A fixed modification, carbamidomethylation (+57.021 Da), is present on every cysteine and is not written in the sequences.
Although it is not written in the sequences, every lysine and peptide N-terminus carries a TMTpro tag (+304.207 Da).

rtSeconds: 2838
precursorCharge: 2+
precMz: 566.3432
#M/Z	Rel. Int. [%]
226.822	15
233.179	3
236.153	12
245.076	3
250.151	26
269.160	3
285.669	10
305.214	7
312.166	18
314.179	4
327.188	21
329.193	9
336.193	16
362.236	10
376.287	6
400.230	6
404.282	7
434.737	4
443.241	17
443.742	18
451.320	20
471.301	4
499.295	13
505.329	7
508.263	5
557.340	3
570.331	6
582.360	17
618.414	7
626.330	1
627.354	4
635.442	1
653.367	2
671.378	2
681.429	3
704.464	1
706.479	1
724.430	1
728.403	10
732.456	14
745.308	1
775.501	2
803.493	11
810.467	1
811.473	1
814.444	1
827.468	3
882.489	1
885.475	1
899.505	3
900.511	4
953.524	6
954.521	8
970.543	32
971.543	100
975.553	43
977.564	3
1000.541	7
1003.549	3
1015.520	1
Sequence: VTLNAPGR (98%)
Mods: only the fixed ones; Molecular formula: C43[13C]7H87N13[15N]2O14; Monoisotopic mass: 1130.6732 Da; Precursor neutral mass: 1130.672 Da
Ions assigned:
whole tag 305.21
y_3-NH3 312.17
y_6^2 314.18
y_3 329.19
a_1 376.29
y_4 400.23
b_1 404.28
b_2 505.33
precursor-H2O^2 557.34
b_3 618.41
y_6 627.35
a_4 704.46
y_7 728.40
b_4 732.46
a_5 775.50
b_5 803.49
Further peaks fit a co-eluting peptide: GHATVDEVMK, charge 3, m/z 565.65; its peaks: y_1 451.32, b_2 499.30, b_3 570.33, y_2 582.36, b_4 671.38, y_3 681.43, y_4 810.47, b_6 885.48

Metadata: Cleavage enzyme: trypsin. Spectrometer: Orbitrap Fusion Lumos.